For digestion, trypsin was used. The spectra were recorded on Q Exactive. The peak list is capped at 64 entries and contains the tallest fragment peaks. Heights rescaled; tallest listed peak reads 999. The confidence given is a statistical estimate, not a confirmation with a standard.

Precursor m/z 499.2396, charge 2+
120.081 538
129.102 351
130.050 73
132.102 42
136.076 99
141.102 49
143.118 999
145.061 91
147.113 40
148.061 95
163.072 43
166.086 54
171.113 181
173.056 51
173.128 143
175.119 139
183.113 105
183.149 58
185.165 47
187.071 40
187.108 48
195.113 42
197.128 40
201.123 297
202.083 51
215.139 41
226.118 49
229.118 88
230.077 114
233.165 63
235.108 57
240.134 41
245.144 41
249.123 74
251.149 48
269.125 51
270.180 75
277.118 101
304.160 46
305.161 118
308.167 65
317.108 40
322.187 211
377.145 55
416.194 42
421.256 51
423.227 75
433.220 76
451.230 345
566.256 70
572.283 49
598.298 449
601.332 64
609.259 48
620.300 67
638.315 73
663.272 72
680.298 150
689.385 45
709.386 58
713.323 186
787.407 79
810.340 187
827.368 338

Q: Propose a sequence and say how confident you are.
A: GLNDFERF
P(correct): 0.99

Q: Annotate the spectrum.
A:
- 120.081: Imm-F
- 143.118: a(2)
- 166.086: y(1)
- 171.113: b(2)
- 202.083: internal ND-CO
- 230.077: internal ND
- 249.123: internal FE-CO
- 277.118: internal FE
- 305.161: y(2)-NH3
- 322.187: y(2)
- 377.145: internal NDF
- 433.220: y(3)-H2O
- 451.230: y(3)
- 598.298: y(4)
- 713.323: y(5)
- 810.340: y(6)-NH3
- 827.368: y(6)

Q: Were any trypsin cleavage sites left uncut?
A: 1 left uncut: after R7.

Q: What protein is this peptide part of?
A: Large ribosomal subunit protein eL14 domain-containing protein (CC77DRAFT_954299, A0A177E1L5, Alternaria alternata), residues 516 to 523; the same sequence is also encoded elsewhere (other genes: 1).

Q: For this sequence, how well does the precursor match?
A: The calculated m/z equals 499.2405; accordingly, the error equals -1.9 ppm.